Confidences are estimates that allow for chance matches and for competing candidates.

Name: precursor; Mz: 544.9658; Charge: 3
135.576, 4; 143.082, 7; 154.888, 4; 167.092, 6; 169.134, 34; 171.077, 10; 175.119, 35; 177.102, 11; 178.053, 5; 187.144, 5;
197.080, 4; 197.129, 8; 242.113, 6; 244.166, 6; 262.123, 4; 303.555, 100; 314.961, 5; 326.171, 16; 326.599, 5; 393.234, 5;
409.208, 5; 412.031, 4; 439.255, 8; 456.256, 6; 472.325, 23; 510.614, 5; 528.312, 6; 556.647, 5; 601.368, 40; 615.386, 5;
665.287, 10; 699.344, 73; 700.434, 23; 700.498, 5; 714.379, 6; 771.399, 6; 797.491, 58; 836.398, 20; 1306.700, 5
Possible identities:
1. (+57.02)-RLEAGDHPVELLAR | 65%
2. RLE(+57.02)AGDHPVELLAR | 5%
The fragments leave the site open.
Measured neutral mass: 1631.876 Da
Peak annotations under the best match:
135.576, 4 "?"; 143.082, 7 "?"; 154.888, 4 "?"; 167.092, 6 "?"; 169.134, 34 "int(PV-CO)"; 171.077, 10 "?"; 175.119, 35 "y1+"; 177.102, 11 "?"; 178.053, 5 "?"; 187.144, 5 "?";
197.080, 4 "?"; 197.129, 8 "int(PV)"; 242.113, 6 "?"; 244.166, 6 "?"; 262.123, 4 "?"; 303.555, 100 "?"; 314.961, 5 "?"; 326.171, 16 "int(PVE)"; 326.599, 5 "?"; 393.234, 5 "?";
409.208, 5 "?"; 412.031, 4 "?"; 439.255, 8 "int(PVEL)"; 456.256, 6 "b3+"; 472.325, 23 "y4+"; 510.614, 5 "?"; 528.312, 6 "?"; 556.647, 5 "?"; 601.368, 40 "y5+"; 615.386, 5 "?";
665.287, 10 "?"; 699.344, 73 "b6+"; 700.434, 23 "y6+"; 700.498, 5 "?"; 714.379, 6 "?"; 771.399, 6 "?"; 797.491, 58 "y7+"; 836.398, 20 "b7+"; 1306.700, 5 "?"

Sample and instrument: Source organism: Equus caballus. Sample details: material: dentin. The proteins underwent trypsin digestion. Run on Q Exactive HF.